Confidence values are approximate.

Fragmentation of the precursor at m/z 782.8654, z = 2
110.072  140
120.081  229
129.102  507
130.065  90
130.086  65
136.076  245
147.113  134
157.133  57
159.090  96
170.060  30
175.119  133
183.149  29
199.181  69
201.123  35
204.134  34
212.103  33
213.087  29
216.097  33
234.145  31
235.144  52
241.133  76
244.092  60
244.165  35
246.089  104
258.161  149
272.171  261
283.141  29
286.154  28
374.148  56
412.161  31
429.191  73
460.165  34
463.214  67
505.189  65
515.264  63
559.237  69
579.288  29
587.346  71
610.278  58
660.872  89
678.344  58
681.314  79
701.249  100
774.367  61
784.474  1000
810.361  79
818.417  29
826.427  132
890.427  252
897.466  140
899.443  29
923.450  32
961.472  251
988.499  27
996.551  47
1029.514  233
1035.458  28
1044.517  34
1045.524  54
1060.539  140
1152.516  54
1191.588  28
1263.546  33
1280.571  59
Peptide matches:
1) AGMNMVAPDVM[+15.9949]IDGK	confident
Error: +4.3 ppm | Backbone bonds with an ion: 8 of 14 | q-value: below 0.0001 | Organism: Nasonia vitripennis | Order taken from the database: A1-N4, P8-D9, M11-D13
Ion assignments: 147.113 y1+, 204.134 y2+, 579.288 y5+, 678.344 y6+, 890.427 y8+, 961.472 y9+, 1060.539 y10+, 1191.588 y11+, 374.148 b4+, 505.189 b5+, 129.102 y1-H2O+, 130.086 y1-NH3+, 826.427 y8-CH4SO+, 897.466 y9-CH4SO+

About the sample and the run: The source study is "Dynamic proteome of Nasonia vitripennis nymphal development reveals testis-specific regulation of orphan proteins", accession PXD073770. Sample: Nasonia vitripennis. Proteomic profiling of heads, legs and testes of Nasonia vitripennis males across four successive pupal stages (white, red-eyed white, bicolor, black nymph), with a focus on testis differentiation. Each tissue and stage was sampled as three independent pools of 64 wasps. Proteins were digested with trypsin. The data come from Q Exactive HF.